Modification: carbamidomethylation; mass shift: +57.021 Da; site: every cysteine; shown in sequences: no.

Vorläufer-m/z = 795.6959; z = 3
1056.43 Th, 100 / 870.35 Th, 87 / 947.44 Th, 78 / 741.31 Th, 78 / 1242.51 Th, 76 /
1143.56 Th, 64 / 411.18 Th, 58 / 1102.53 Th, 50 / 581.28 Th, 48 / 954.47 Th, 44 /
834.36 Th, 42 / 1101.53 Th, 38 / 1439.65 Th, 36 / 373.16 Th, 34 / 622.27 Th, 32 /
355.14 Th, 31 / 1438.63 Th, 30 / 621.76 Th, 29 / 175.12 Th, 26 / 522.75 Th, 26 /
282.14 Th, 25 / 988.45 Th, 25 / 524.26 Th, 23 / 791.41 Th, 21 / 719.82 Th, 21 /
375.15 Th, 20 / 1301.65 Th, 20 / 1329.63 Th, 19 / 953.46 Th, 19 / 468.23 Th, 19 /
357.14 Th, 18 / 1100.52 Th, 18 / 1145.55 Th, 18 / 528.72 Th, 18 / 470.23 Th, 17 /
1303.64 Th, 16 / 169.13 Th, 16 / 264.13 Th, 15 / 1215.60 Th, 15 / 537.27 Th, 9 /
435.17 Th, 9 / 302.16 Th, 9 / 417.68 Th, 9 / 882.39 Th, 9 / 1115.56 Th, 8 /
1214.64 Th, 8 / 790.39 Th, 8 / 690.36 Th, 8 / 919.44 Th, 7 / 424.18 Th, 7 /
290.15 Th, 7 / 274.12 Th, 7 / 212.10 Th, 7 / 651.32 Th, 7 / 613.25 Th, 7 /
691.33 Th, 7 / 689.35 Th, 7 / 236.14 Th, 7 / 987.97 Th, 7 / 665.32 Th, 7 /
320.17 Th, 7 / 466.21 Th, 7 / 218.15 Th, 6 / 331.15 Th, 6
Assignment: LCHPNPDLPVWWECGPHDR
Estimated confidence: confident, 99%
Modifications: only the fixed ones
Theoretical neutral mass: 2384.0579 Da
Share of listed intensity explained: 62%
Cleavages seen: 14 of 18
Protein match: Chromodomain-helicase-DNA-binding protein 9 (CHD9, Q3L8U1)
Residues: 1950-1968
Observed mass: 2384.066 Da
Fragment ions: y_1 = 175.12; internal-PN = 212.10; b_2 = 274.12; y_2 = 290.15; b_3 = 411.18; b_7++ = 417.68; internal-PNPD = 424.18; b_9++ = 522.75; y_4 = 524.26; y_8++ = 528.72; internal-PNPDL = 537.27; y_5 = 581.28; y_9-NH3++ = 613.25; y_9++ = 621.76; b_5 = 622.27; b_11++ = 665.32; y_11++ = 719.82; y_6 = 741.31; b_7 = 834.36; y_7 = 870.35; y_14++ = 882.39; a_8 = 919.44; b_8 = 947.44; y_8 = 1056.43; a_10 = 1115.56; b_10 = 1143.56; y_9 = 1242.51; a_11 = 1301.65; b_11 = 1329.63; y_11 = 1438.63

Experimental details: The material is from Homo sapiens. Digestion enzyme: trypsin. Frag. method: HCD.